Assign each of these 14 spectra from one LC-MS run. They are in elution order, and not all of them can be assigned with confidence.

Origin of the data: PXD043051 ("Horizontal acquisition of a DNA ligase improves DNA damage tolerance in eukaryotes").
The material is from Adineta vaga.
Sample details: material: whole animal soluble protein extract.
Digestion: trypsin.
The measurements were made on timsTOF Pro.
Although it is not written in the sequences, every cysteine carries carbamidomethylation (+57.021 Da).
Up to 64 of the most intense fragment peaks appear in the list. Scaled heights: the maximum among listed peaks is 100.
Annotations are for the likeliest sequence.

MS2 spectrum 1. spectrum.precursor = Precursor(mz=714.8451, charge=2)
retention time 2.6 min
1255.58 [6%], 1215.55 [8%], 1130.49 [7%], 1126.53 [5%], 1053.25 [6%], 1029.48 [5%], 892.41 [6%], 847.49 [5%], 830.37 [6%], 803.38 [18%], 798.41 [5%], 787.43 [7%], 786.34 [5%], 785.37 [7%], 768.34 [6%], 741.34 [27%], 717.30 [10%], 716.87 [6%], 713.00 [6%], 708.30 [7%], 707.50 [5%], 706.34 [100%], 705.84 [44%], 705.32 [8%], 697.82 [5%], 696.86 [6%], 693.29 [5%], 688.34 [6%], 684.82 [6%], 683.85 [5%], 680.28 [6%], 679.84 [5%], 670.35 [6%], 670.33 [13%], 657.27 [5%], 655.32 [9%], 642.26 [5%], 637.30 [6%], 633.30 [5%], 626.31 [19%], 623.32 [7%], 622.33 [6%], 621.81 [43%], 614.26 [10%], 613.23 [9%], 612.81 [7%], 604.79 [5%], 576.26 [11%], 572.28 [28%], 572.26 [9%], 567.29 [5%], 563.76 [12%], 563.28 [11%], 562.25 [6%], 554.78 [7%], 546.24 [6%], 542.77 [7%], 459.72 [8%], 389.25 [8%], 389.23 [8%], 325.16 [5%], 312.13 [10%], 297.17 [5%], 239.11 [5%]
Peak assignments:
688.34: y6
803.38: y7 +D
572.28: y10^2 +PKD
621.81: y11^2 +V
626.31: b6
741.34: b7 +D
670.35: y6-18
785.37: y7-18
786.34: y7-17
1029.48: y9-17
1126.53: y10-17
563.28: y10-18^2
563.76: y10-17^2
612.81: y11-18^2
705.84: p-18^2
706.34: p-17^2
Best hit: GEVPKDDANDGRR
Match confidence: 0.70

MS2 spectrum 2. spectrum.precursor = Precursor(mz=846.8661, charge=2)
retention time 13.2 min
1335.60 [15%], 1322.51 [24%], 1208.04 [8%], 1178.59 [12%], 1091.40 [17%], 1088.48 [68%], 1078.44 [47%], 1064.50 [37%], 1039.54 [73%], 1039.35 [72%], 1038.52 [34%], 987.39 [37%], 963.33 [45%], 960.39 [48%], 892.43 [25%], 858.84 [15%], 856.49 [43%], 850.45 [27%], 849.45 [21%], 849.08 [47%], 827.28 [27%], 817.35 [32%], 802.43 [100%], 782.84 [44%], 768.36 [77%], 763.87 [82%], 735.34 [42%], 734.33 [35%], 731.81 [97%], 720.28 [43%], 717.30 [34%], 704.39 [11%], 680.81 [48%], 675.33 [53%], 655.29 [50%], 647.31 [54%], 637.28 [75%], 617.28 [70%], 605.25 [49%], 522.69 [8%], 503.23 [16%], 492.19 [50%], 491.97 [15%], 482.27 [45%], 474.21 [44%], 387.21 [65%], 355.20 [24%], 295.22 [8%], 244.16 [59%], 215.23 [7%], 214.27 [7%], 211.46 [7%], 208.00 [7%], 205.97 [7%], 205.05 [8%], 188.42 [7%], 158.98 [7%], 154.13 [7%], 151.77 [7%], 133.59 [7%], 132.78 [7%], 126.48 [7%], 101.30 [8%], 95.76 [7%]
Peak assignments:
244.16: y2 +PK
960.39: y8
1088.48: y9 +K
731.81: y12^2 +ENM
474.21: b4
605.25: b5 +M
355.20: y3-18
Best hit: MVENMKDNDENEPK
Match confidence: 0.45

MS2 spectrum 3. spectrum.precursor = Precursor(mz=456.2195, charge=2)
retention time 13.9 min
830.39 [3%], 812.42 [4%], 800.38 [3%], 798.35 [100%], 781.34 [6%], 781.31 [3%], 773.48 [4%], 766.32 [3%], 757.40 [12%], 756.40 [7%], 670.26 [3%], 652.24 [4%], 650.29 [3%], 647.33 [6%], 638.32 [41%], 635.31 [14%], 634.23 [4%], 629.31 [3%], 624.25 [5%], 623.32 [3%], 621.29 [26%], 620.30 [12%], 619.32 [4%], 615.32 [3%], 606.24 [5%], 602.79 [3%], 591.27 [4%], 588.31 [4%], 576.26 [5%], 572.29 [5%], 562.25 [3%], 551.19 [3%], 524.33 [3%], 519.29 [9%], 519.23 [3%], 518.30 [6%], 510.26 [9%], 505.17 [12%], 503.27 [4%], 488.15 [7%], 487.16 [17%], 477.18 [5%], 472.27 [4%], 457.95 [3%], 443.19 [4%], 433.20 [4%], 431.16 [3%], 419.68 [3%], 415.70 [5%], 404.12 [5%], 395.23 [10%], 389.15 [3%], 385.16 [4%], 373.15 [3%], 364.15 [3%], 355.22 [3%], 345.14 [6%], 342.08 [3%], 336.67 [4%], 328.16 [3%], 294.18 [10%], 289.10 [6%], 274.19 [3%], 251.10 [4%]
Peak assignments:
294.18: y2 +FK
395.23: y3 +T
510.26: y4 +D
638.32: y5 +Q
798.35: y6 +C
620.30: y5-18
621.29: y5-17
781.31: y6-17
385.16: b3-17
289.10: int(CQ)
345.14: int(QDT)
364.15: int(DTF)
404.12: int(CQD)
505.17: int(CQDT)
Best hit: ICQDTFK
Match confidence: 0.90

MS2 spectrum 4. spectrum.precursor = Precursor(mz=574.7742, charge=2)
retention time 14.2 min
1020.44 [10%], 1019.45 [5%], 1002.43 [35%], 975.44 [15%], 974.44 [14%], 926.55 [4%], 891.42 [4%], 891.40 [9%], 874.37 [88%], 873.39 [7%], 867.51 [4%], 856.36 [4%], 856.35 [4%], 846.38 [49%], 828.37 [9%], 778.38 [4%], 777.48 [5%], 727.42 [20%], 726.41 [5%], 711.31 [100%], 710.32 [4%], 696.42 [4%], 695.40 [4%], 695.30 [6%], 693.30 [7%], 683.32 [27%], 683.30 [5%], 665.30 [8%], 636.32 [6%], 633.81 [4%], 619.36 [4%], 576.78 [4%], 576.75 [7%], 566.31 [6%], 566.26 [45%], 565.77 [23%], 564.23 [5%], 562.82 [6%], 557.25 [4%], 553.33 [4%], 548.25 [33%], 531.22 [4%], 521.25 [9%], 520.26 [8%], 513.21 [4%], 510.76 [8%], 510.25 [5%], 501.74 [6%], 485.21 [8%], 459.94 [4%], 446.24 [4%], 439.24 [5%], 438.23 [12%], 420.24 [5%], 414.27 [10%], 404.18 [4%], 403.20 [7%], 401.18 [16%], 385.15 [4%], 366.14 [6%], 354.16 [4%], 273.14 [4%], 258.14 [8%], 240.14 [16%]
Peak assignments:
438.23: y3 +YQK
510.25: y7^2
401.18: b3 +ERD
548.25: b4 +F
711.31: b5 +Y
874.37: b6 +Y
1002.43: b7 +Q
258.14: y2-17
501.74: y7-17^2
531.22: b4-17
693.30: b5-18
856.36: b6-18
683.32: a5
846.38: a6
974.44: a7
565.77: p-18^2
566.26: p-17^2
975.44: a7 iso1
Best hit: ERDFYYQK
Match confidence: 0.85

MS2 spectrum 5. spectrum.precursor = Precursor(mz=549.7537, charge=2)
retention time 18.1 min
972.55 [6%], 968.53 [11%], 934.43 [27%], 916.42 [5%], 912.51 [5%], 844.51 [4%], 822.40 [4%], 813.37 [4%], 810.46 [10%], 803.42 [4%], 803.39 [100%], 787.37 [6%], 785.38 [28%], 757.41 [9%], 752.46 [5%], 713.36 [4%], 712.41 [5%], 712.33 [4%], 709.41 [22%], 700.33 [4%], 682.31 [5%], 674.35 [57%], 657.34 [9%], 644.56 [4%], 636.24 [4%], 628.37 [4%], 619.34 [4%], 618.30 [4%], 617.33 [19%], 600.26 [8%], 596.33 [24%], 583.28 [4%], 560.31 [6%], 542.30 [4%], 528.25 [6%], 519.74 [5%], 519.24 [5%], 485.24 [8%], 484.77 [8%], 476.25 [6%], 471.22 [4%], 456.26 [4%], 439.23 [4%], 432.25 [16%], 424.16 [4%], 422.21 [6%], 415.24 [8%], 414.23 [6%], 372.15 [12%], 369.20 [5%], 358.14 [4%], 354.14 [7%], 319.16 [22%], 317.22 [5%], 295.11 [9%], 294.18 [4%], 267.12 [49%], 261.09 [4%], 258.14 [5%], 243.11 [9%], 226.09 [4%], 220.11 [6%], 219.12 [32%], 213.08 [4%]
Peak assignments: -
Best hit: unidentified

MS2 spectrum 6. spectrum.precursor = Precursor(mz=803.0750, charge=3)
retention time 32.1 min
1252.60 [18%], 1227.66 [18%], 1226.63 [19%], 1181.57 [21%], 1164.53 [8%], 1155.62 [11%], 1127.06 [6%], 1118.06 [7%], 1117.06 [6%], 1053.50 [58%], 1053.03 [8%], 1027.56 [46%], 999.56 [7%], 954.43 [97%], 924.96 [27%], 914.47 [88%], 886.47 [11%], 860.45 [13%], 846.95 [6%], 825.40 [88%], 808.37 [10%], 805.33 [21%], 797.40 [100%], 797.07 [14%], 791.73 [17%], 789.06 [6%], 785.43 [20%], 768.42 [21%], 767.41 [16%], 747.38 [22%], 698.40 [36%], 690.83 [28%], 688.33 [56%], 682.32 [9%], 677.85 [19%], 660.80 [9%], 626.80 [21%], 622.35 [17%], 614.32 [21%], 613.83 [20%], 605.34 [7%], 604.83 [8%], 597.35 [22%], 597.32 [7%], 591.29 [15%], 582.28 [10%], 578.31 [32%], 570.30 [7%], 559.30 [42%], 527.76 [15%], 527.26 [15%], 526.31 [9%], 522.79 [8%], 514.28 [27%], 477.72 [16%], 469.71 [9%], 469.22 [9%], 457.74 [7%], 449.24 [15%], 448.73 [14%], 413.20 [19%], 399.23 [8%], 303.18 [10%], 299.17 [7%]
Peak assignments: -
Best hit: no peptide assigned

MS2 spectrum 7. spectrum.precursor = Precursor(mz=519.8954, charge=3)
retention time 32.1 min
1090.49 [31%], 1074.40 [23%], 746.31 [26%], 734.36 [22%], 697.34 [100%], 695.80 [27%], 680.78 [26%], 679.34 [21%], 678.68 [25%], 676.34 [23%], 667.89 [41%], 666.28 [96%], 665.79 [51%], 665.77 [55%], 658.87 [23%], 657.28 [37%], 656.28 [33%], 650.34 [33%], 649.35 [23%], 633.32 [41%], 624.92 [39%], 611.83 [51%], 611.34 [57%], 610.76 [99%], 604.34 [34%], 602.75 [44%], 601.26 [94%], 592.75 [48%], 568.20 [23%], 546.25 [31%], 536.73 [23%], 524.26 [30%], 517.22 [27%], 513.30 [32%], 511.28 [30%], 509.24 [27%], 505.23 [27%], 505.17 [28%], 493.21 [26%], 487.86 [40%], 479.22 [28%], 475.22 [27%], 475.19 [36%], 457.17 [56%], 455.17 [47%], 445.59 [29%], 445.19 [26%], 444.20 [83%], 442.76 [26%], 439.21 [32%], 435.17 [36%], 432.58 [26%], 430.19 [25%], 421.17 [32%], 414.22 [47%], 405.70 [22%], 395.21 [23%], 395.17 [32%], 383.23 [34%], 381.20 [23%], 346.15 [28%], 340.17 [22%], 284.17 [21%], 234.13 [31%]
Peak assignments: -
Best hit: unassigned

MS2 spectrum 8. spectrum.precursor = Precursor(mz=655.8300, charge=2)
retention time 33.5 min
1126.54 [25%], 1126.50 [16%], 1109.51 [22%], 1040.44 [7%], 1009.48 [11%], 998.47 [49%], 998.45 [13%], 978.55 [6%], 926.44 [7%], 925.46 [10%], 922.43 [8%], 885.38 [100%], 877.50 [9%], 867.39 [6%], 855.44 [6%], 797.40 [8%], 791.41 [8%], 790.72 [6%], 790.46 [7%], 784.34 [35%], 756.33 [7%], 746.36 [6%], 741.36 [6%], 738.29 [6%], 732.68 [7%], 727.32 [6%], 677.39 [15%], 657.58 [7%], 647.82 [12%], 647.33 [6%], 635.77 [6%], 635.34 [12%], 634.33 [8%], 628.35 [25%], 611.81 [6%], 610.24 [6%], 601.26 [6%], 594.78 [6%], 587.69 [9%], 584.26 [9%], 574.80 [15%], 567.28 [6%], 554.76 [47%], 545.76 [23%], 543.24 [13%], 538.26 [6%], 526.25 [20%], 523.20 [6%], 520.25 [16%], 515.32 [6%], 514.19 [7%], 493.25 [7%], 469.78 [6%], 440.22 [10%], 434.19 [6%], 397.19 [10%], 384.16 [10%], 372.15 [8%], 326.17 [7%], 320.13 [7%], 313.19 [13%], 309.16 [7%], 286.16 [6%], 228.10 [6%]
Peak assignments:
526.25: y4
784.34: y6 +EE
885.38: y7 +T
998.47: y8 +L
1126.54: y9 +Q
313.19: b3 +AIQ
384.16: y6-17^2
867.39: y7-18
434.19: y7-18^2
1109.51: y9-17
554.76: y9-18^2
Best hit: AIQLTEESYEK
Match confidence: 0.90

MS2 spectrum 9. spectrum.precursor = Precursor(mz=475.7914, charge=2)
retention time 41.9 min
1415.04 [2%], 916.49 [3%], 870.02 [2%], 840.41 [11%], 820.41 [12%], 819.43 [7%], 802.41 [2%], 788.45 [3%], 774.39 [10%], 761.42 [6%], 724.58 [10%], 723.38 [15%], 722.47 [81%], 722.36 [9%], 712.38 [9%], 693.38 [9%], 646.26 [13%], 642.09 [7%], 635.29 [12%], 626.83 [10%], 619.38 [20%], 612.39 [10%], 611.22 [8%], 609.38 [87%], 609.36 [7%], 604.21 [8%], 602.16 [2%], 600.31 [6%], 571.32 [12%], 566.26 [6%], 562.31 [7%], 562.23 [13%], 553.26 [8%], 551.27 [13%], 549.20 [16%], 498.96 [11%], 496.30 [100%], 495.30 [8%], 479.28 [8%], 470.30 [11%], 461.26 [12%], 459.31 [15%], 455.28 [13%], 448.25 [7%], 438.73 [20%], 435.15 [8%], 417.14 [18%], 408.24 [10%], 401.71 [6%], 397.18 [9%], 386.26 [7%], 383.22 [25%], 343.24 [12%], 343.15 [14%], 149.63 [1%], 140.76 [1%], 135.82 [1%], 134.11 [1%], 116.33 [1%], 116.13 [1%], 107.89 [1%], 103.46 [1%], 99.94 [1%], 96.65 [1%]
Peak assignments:
383.22: y3 +AHR
496.30: y4 +L
609.38: y5 +I
722.47: y6 +L
455.28: b4
479.28: y4-17
Best hit: DILILAHR
Match confidence: 0.55

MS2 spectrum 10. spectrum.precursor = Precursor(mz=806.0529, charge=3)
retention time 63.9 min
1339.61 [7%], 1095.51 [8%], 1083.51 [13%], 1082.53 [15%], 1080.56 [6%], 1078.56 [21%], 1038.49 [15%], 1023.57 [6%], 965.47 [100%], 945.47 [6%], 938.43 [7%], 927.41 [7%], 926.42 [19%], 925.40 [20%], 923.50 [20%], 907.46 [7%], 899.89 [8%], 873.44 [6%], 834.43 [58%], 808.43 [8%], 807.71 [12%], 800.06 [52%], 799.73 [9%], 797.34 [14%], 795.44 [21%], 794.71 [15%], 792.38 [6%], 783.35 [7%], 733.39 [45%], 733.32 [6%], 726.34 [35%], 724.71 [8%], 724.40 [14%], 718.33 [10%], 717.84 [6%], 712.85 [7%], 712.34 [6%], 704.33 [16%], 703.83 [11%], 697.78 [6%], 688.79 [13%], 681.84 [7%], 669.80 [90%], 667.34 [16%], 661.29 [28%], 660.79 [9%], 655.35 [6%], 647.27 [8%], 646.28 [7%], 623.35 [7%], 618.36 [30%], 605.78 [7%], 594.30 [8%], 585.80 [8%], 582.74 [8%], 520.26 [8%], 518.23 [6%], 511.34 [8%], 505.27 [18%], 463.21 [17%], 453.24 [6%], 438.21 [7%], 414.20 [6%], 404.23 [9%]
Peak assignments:
404.23: y3 +TQR
505.27: y4 +T
618.36: y5 +L
733.39: y6 +D
438.21: b4
797.34: b7 +ETE
925.40: b8 +Q
463.21: b8^2
1038.49: b9 +L
1095.51: b10 +G
899.89: b16^2
800.06: p-18^3
Best hit: QTAHETEQLGQEIMSDLTTQR
Match confidence: 0.90

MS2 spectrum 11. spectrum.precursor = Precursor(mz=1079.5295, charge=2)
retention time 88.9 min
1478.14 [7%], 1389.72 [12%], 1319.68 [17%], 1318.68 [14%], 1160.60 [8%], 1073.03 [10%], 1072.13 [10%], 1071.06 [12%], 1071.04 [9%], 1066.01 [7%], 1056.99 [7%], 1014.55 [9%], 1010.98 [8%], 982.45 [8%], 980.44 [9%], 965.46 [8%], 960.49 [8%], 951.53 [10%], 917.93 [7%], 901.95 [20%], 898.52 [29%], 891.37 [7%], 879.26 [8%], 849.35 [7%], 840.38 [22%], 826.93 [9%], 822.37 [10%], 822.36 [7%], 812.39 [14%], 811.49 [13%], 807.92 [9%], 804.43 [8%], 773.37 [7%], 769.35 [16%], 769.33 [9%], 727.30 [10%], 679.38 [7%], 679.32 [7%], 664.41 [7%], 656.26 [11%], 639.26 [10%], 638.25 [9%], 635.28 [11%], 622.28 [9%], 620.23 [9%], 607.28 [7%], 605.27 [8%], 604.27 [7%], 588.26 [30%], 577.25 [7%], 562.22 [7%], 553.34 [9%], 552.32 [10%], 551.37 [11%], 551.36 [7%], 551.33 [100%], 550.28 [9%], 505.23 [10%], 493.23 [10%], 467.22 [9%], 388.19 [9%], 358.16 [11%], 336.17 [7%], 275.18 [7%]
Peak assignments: -
Best hit: no peptide assigned

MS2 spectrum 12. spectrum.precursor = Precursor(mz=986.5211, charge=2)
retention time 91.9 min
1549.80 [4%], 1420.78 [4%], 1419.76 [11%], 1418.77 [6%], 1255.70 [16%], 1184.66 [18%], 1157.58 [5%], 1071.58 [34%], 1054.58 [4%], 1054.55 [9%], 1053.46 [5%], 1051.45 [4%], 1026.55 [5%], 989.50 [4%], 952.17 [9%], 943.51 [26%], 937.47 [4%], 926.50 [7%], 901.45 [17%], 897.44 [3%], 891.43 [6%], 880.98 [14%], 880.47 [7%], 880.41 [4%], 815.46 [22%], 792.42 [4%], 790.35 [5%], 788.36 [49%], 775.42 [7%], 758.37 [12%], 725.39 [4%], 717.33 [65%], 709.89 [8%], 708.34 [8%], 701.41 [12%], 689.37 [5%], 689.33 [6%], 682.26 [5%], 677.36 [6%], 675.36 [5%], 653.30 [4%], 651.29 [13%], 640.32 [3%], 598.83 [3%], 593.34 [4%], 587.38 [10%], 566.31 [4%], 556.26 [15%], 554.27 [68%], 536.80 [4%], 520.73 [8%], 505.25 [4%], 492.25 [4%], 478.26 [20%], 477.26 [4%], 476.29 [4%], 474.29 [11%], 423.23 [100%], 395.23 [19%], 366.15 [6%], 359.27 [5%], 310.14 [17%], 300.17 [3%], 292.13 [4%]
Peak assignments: -
Best hit: no peptide assigned

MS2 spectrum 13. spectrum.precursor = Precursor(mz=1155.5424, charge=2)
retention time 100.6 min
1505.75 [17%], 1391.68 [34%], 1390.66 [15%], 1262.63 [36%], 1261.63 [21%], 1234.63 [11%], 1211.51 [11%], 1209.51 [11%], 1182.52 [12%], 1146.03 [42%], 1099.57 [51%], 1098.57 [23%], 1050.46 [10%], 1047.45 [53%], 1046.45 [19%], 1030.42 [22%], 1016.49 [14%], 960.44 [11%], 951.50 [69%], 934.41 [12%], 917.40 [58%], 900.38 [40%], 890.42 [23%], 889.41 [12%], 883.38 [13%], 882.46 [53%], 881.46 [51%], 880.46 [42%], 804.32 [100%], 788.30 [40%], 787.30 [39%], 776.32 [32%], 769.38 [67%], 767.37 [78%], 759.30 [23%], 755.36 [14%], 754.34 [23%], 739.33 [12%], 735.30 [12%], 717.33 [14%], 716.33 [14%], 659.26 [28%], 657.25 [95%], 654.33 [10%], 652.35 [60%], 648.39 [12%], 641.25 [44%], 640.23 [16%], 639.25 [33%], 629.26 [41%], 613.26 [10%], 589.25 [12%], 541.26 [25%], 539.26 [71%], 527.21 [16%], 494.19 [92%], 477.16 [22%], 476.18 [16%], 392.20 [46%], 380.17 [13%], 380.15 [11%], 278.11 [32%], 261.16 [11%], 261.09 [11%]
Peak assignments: -
Best hit: unassigned
A peptide near this m/z would explain some peaks: YNTDYFIEYFALDLFMNK (2+), giving y2 261.16, y3 392.20, b4 494.19, y4 539.26, y5 652.35, b5 657.25, y6 767.37, b6 804.32, y7 880.46, b7 917.40, y8 951.50, b8 1046.45, y9 1098.57, b9 1209.51, y10 1261.63, y11 1390.66

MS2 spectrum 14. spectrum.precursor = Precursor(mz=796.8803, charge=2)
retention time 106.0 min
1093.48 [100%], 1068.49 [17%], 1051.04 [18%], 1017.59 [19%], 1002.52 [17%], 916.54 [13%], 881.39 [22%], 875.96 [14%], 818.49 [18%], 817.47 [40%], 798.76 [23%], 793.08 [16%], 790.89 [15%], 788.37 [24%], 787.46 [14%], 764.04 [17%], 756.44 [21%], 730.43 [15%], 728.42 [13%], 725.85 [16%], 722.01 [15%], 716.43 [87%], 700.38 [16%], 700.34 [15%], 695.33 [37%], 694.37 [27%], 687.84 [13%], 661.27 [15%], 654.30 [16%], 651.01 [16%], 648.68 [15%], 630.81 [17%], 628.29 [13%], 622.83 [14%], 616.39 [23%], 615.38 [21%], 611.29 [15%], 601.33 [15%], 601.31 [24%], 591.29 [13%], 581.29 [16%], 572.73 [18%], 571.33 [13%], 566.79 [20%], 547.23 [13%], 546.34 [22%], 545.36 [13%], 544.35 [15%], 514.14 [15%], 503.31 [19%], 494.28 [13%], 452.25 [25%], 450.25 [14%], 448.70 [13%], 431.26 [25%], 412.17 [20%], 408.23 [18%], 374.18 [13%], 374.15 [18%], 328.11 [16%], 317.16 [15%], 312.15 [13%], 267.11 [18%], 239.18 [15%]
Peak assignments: -
Best hit: unknown